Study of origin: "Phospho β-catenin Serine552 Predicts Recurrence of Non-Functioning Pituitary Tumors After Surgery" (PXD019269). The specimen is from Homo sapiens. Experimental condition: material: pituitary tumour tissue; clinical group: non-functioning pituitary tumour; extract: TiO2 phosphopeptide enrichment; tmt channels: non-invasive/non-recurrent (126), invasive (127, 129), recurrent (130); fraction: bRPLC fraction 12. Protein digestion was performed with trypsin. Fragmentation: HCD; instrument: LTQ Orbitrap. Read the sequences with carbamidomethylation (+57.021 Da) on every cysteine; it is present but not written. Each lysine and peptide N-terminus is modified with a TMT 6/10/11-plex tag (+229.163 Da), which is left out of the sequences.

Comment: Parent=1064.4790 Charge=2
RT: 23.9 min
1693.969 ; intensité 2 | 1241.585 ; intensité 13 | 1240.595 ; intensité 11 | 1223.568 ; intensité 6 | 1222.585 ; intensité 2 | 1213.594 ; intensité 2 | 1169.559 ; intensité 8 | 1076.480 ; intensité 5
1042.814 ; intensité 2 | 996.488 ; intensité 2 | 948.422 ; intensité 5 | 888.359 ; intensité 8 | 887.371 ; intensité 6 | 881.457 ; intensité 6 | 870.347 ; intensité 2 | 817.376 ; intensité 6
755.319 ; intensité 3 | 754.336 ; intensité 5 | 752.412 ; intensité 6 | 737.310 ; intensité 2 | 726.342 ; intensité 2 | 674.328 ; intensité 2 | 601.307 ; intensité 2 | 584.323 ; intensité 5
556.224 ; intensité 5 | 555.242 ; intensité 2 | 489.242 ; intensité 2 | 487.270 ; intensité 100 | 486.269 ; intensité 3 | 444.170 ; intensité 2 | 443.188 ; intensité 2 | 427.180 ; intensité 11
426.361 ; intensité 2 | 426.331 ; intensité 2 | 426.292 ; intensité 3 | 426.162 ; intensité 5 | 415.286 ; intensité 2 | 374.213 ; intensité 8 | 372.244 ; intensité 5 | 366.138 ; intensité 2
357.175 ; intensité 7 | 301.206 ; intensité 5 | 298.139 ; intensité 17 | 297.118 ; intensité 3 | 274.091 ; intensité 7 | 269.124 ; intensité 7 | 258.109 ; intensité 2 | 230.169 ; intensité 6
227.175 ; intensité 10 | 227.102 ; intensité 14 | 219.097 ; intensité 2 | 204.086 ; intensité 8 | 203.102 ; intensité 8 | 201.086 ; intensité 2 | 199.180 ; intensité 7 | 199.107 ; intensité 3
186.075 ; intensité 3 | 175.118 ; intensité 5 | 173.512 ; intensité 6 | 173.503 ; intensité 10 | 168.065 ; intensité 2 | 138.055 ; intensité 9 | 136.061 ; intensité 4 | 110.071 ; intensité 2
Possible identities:
- AADPPAEN(deam)SSAPEAEQGGAE (prob. 45%)
- AADPPAENSSAPEAEQ(deam)GGAE (prob. 30%)
- none of these (prob. 25%)
Peak annotations (top candidate): 219.097 is y(2), 887.371 is y(9), 301.206 is b(1), 372.244 is b(2), 487.270 is b(3), 584.323 is b(4), 752.412 is b(6), 881.457 is b(7), 996.488 is b(8), 1241.585 is b(11), 201.086 is y(2)-H2O, 258.109 is y(3)-H2O, 443.188 is y(5)-H2O, 444.170 is y(5)-NH3, 870.347 is y(9)-NH3, 1223.568 is b(11)-H2O, 1213.594 is a(11), 199.107 is int PE-CO, 227.102 is int PE, 298.139 is int PAE, 427.180 is int PEAE, 555.242 is int PEAEQ, 230.169 is whole tag